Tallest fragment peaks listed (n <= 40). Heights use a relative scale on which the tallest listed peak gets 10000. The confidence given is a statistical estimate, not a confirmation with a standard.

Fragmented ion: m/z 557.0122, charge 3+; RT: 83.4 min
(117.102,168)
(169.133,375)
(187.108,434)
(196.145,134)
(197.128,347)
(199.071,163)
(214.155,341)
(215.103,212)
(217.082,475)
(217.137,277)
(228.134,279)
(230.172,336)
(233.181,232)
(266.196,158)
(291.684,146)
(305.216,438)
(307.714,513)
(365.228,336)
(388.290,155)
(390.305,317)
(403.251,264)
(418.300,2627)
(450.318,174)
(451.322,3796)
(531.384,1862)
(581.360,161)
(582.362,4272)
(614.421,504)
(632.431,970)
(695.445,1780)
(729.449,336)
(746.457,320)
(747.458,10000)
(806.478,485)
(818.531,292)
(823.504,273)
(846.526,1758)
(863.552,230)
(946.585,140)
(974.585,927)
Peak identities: 451.322 (y1) | 582.362 (y2) | 291.684 (y2 2+) | 695.445 (y3) | 823.504 (y4) | 418.300 (b1) | 531.384 (b2) | 632.431 (b3) | 747.458 (b4) | 846.526 (b5) | 974.585 (b6) | 806.478 (y4-NH3) | 614.421 (b3-H2O) | 729.449 (b4-H2O) | 390.305 (a1) | 818.531 (a5) | 946.585 (a6) | 187.108 (int. DV-CO) | 199.071 (int. TD-H2O) | 215.103 (int. DV) | 217.082 (int. TD) | 228.134 (int. VQ) | 305.216 (cleaved tag)
Candidate peptides:
#1 [TMTpro]-LLTDVQLMK[TMTpro] (99%)
Molecular formula: C63[13C]14H135N13[15N]4O20S
Error: +0.4 ppm
Cleavages seen: 8 of 8
Species: Homo sapiens
Measured neutral mass: 1668.015 Da
Order not shown by the fragments: none

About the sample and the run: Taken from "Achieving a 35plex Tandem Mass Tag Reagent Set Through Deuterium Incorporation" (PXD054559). The specimen is from Homo sapiens. Conditions of this sample: material: cells. Digestion: trypsin. Precursor fragmentation: HCD.